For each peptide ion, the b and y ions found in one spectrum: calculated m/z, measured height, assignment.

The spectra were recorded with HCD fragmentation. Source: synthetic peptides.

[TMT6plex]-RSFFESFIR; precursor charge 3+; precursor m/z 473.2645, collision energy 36
- 175.119 | 100.0 = y1;
- 193.639 | 21.0 = b1 2+;
- 218.139 | 2.0 = y3 2+;
- 237.155 | 12.0 = b2 2+;
- 261.655 | 1.0 = y4 2+;
- 288.203 | 16.0 = y2;
- 310.690 | 7.0 = b3 2+;
- 384.224 | 7.0 = b4 2+;
- 386.271 | 3.0 = b1;
- 435.271 | 22.0 = y3;
- 448.745 | 40.0 = b5 2+;
- 492.261 | 68.0 = b6 2+;
- 522.303 | 86.0 = y4;
- 565.795 | 40.0 = b7 2+;
- 620.372 | 3.0 = b3;
- 622.337 | 14.0 = b8 2+;
- 651.346 | 63.0 = y5;
- 767.440 | 3.0 = b4;
- 798.414 | 24.0 = y6;
- 896.483 | 8.0 = b5;
- 945.483 | 13.0 = y7;
- 983.515 | 18.0 = b6;
- 1032.515 | 11.0 = y8;
- 1130.583 | 9.0 = b7

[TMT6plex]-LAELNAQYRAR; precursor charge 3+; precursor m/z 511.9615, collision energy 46
- 175.119 | 42.0 = y1;
- 246.156 | 16.0 = y2;
- 283.164 | 3.0 = y4 2+;
- 343.254 | 38.0 = b1;
- 347.193 | 1.0 = y5 2+;
- 382.712 | 4.0 = y6 2+;
- 402.257 | 2.0 = y3;
- 414.291 | 58.0 = b2;
- 439.733 | 3.0 = y7 2+;
- 496.275 | 6.0 = y8 2+;
- 543.334 | 100.0 = b3;
- 560.797 | 3.0 = y9 2+;
- 565.320 | 3.0 = y4;
- 596.315 | 6.0 = y10 2+;
- 644.864 | 1.0 = b9 2+;
- 656.418 | 22.0 = b4;
- 693.379 | 3.0 = y5;
- 764.416 | 5.0 = y6;
- 770.461 | 14.0 = b5;
- 841.498 | 4.0 = b6;
- 878.459 | 4.0 = y7;
- 969.557 | 1.0 = b7;
- 991.543 | 3.0 = y8;
- 1120.586 | 1.0 = y9;
- 1132.620 | 3.0 = b8;
- 1191.623 | 2.0 = y10

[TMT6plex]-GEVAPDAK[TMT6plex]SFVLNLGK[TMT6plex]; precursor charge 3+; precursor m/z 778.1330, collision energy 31
- 287.192 | 6.0 = b1;
- 376.276 | 14.0 = y1;
- 416.234 | 27.0 = b2;
- 433.297 | 38.0 = y2;
- 515.303 | 23.0 = b3;
- 546.381 | 17.0 = y3;
- 586.340 | 33.0 = b4;
- 613.861 | 28.0 = b8 2+;
- 657.377 | 19.0 = b9 2+;
- 660.424 | 27.0 = y4;
- 730.911 | 28.0 = b10 2+;
- 732.471 | 6.0 = y9 2+;
- 767.990 | 100.0 = y10 2+;
- 773.508 | 20.0 = y5;
- 780.445 | 34.0 = b11 2+;
- 798.419 | 45.0 = b6;
- 836.987 | 19.0 = b12 2+;
- 869.457 | 1.0 = b7;
- 872.577 | 7.0 = y6;
- 874.030 | 17.0 = y12 2+;
- 894.009 | 14.0 = b13 2+;
- 909.548 | 10.0 = y13 2+;
- 950.551 | 7.0 = b14 2+;
- 959.082 | 6.0 = y14 2+;
- 979.062 | 3.0 = b15 2+;
- 1019.645 | 3.0 = y7;
- 1023.604 | 2.0 = y15 2+;
- 1106.677 | 3.0 = y8

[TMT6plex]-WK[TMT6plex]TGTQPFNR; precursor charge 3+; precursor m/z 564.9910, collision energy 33
- 175.119 | 54.0 = y1;
- 289.162 | 4.0 = y2;
- 387.257 | 19.0 = b2 2+;
- 416.250 | 10.0 = b1;
- 436.230 | 2.0 = y3;
- 437.781 | 10.0 = b3 2+;
- 466.292 | 10.0 = b4 2+;
- 516.816 | 25.0 = b5 2+;
- 533.283 | 25.0 = y4;
- 580.845 | 100.0 = b6 2+;
- 629.371 | 3.0 = b7 2+;
- 639.362 | 17.0 = y9 2+;
- 661.342 | 3.0 = y5;
- 702.906 | 11.0 = b8 2+;
- 759.927 | 25.0 = b9 2+;
- 819.411 | 7.0 = y7;
- 920.458 | 7.0 = y8

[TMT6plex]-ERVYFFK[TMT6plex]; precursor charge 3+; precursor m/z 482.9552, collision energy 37
- 258.161 | 37.0 = b2 2+;
- 262.176 | 5.0 = y2 2+;
- 307.695 | 7.0 = b3 2+;
- 359.213 | 6.0 = b1;
- 376.276 | 71.0 = y1;
- 389.226 | 14.0 = b4 2+;
- 462.761 | 11.0 = b5 2+;
- 515.314 | 5.0 = b2;
- 523.344 | 100.0 = y2;
- 536.295 | 9.0 = b6 2+;
- 544.826 | 10.0 = y6 2+;
- 614.382 | 4.0 = b3;
- 670.413 | 48.0 = y3;
- 777.446 | 7.0 = b4;
- 833.476 | 17.0 = y4;
- 924.514 | 6.0 = b5;
- 932.544 | 6.0 = y5;
- 1071.583 | 4.0 = b6

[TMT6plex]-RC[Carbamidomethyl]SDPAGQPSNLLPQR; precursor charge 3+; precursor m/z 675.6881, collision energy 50
- 175.119 | 48.0 = y1;
- 193.639 | 9.0 = b1 2+;
- 273.655 | 7.0 = b2 2+;
- 303.178 | 43.0 = y2;
- 317.171 | 8.0 = b3 2+;
- 374.684 | 100.0 = b4 2+;
- 386.271 | 12.0 = b1;
- 400.230 | 37.0 = y3;
- 423.210 | 9.0 = b5 2+;
- 458.729 | 5.0 = b6 2+;
- 487.240 | 4.0 = b7 2+;
- 513.314 | 14.0 = y4;
- 546.302 | 2.0 = b2;
- 551.269 | 7.0 = b8 2+;
- 626.398 | 6.0 = y5;
- 633.334 | 9.0 = b3;
- 740.441 | 6.0 = y6;
- 748.361 | 49.0 = b4;
- 827.473 | 14.0 = y7;
- 924.526 | 13.0 = y8;
- 973.472 | 7.0 = b7;
- 1101.531 | 2.0 = b8;
- 1277.696 | 1.0 = y12

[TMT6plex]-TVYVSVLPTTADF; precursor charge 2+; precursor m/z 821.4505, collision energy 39
- 166.086 | 10.0 = y1;
- 281.113 | 20.0 = y2;
- 331.218 | 15.0 = b1;
- 352.150 | 1.0 = y3;
- 430.286 | 33.0 = b2;
- 453.198 | 2.0 = y4;
- 593.350 | 49.0 = b3;
- 651.298 | 14.0 = y6;
- 692.418 | 51.0 = b4;
- 764.383 | 2.0 = y7;
- 779.450 | 100.0 = b5;
- 878.518 | 73.0 = b6;
- 991.603 | 53.0 = b7

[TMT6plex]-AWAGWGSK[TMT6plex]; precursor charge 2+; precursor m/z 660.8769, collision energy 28
- 301.207 | 100.0 = b1;
- 376.276 | 26.0 = y1;
- 463.308 | 20.0 = y2;
- 487.287 | 65.0 = b2;
- 510.777 | 1.0 = y7 2+;
- 520.329 | 60.0 = y3;
- 558.324 | 48.0 = b3;
- 615.345 | 37.0 = b4;
- 706.409 | 27.0 = y4;
- 763.430 | 73.0 = y5;
- 801.424 | 21.0 = b5;
- 834.467 | 60.0 = y6;
- 858.446 | 13.0 = b6;
- 945.478 | 9.0 = b7;
- 1020.546 | 53.0 = y7

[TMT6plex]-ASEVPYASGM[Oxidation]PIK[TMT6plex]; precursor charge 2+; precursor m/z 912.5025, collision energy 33
- 301.207 | 23.0 = b1;
- 376.276 | 49.0 = y1;
- 388.239 | 13.0 = b2;
- 489.360 | 1.0 = y2;
- 517.282 | 100.0 = b3;
- 586.413 | 51.0 = y3;
- 604.831 | 3.0 = y9 2+;
- 616.350 | 93.0 = b4;
- 713.403 | 3.0 = b5;
- 733.448 | 1.0 = y4;
- 790.469 | 2.0 = y5;
- 876.466 | 5.0 = b6;
- 877.501 | 5.0 = y6;
- 947.504 | 6.0 = b7;
- 1034.536 | 3.0 = b8;
- 1091.557 | 3.0 = b9;
- 1208.655 | 7.0 = y9;
- 1238.592 | 1.0 = b10

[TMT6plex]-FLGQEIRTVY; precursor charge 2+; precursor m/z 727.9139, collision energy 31
- 281.150 | 3.0 = y2;
- 377.239 | 38.0 = b1;
- 490.323 | 26.0 = b2;
- 537.319 | 37.0 = b7 2+;
- 538.298 | 6.0 = y4;
- 547.344 | 9.0 = b3;
- 587.843 | 26.0 = b8 2+;
- 637.377 | 62.0 = b9 2+;
- 651.382 | 76.0 = y5;
- 675.403 | 23.0 = b4;
- 780.425 | 6.0 = y6;
- 804.445 | 100.0 = b5;
- 908.484 | 6.0 = y7;
- 917.529 | 16.0 = b6;
- 965.505 | 46.0 = y8;
- 1078.589 | 51.0 = y9